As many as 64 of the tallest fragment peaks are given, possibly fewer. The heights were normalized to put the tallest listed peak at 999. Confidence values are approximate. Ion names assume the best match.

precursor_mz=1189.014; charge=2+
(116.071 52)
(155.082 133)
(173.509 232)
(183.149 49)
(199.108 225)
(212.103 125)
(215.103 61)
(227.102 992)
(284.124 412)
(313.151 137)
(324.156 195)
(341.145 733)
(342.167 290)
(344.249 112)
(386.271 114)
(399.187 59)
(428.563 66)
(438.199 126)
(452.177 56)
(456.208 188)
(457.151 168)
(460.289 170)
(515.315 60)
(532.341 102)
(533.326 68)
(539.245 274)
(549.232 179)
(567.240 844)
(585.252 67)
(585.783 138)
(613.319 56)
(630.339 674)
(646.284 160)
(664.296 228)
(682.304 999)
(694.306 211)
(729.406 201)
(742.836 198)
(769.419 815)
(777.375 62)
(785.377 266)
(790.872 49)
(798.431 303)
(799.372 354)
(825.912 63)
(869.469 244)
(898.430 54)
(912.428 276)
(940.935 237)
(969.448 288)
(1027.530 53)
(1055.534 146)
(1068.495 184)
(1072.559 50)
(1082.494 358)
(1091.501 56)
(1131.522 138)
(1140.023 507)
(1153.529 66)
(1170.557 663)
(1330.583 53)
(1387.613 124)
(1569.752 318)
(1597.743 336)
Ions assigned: 116.07 = y1; 155.08 = int GP; 212.10 = int GGP; 215.10 = int DV; 227.10 = y2-H2O; 284.12 = int PEG; 324.16 = y3-H2O; 341.15 = int PEGG; 342.17 = y3; 386.27 = b1; 399.19 = y4; 438.20 = y5-H2O; 456.21 = y5; 515.32 = b2; 567.24 = y6-H2O; 585.25 = y6; 613.32 = b3-NH3; 630.34 = b3; 664.30 = y7-H2O; 682.30 = y7; 694.31 = b11-H3PO4^2; 729.41 = b4; 742.84 = b12-H3PO4^2; 777.38 = y8-H2O; 798.43 = b5-H3PO4; 799.37 = b13-H3PO4^2; 869.47 = b6-H3PO4; 912.43 = b15-H3PO4^2; 940.94 = b16-H3PO4^2; 969.45 = b17-H3PO4^2; 1055.53 = b8-H3PO4; 1082.49 = b19-H3PO4^2; 1140.02 = prec-H3PO4^2; 1170.56 = b9-H3PO4; 1330.58 = b10-H3PO4; 1387.61 = b11-H3PO4; 1597.74 = b13-H3PO4
Call: [TMT6plex]-REDVS[Phospho]AGEDC[Carbamidomethyl]GPLPEGGPEP (99%)
PTMs: a TMT 6/10/11-plex tag on the N-terminus, phosphorylation on S5 and carbamidomethylation on C10 | Bonds covered: 10 of 19 | From protein: Pro-opiomelanocortin (POMC, P01189) | Taxon: Homo sapiens | Cleavage: one end was not made by the enzyme | Order taken from the database: S5-L13, P18-E19

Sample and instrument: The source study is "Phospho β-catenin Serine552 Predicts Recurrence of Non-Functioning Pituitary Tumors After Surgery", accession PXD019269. Sample organism: Homo sapiens. Phosphoproteomic comparison of non-functioning pituitary neuroendocrine tumours grouped as non-invasive/non-recurrent, invasive and recurrent, aiming to find phosphorylation markers of recurrence after surgery. Tumour lysates were pooled per subgroup, TMT 4-plex labelled, combined, fractionated into 12 fractions and each fraction run in duplicate. Proteins were subjected to digestion with trypsin. Instrument and fragmentation method: LTQ Orbitrap, HCD.